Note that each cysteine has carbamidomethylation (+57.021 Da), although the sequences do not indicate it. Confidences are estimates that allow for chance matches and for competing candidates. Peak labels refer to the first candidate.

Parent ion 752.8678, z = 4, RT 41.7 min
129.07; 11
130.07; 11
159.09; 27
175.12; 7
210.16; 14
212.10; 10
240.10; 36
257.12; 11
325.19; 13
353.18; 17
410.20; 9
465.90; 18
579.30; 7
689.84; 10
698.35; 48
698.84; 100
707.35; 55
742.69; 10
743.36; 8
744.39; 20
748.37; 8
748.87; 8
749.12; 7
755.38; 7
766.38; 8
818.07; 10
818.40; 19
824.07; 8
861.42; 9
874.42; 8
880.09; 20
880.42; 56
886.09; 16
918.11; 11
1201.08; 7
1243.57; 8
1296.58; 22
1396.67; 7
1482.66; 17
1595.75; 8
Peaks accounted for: immonium W at 159.09 | b2-NH3 at 240.10 | b2 at 257.12 | b3-NH3 at 353.18 | b4-NH3 at 410.20 | y12-H2O++ at 689.84 | y12++ at 698.84 | y19+++ at 742.69 | b20+++ at 748.37 | y13++ at 755.38 | y6 at 766.38 | y21+++ at 818.40 | y22+++ at 861.42 | y7 at 880.42 | y24+++ at 918.11 | b12-NH3 at 1296.58 | y12 at 1396.67 | b13-NH3 at 1482.66 | b14-NH3 at 1595.75
Interpretation: QQIGENLSRGDDWIPSFGKNHRVHM[Oxidation]A, probability 90%
Mods: oxidation on M25; Elemental formula: C129H198N42O40S; Calculated monoisotopic mass: 3007.4471 Da; Protein: Zinc finger protein 548 (ZNF548, Q8NEK5); Location: 124-149; Taxon: Homo sapiens; Measured neutral mass: 3007.442 Da; Order not fixed by the main ion series: I3-G4, N6-L7, S8-W13, P15-K19, H21-A26

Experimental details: The analysed material came from Homo sapiens. MS/MS fragmentation: HCD.